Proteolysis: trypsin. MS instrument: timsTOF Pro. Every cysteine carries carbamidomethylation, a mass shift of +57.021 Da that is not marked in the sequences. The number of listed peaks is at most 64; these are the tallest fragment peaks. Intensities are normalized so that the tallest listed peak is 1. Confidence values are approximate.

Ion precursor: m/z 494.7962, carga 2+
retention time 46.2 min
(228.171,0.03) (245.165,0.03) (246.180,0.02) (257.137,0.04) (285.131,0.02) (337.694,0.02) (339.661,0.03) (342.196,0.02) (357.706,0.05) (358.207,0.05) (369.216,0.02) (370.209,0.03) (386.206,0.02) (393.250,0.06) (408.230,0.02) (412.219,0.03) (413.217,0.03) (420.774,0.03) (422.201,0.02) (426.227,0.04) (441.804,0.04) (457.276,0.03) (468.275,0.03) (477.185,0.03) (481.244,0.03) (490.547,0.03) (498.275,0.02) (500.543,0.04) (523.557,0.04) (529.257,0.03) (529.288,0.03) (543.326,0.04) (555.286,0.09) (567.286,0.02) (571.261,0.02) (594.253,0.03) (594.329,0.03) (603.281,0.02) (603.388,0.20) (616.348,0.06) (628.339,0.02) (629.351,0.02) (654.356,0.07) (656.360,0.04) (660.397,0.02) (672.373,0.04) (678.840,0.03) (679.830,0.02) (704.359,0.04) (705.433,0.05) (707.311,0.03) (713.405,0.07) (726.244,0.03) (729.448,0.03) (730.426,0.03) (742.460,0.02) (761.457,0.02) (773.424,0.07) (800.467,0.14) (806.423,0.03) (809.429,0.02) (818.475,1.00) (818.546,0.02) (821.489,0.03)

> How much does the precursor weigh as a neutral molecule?
987.578 Da. Working: subtract the proton mass 1.00728 from the m/z, then multiply by 2.

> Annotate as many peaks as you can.
y2 (246.18) | y3 (393.25) | y5 (603.39) | y7 (761.46) | y8 (818.48) | b5 (386.21) | y2-H2O (228.17) | y8-H2O (800.47) | a5 (358.21) | internal-GTPI (369.22)

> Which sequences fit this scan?
* AVGGTPIFVK	0.98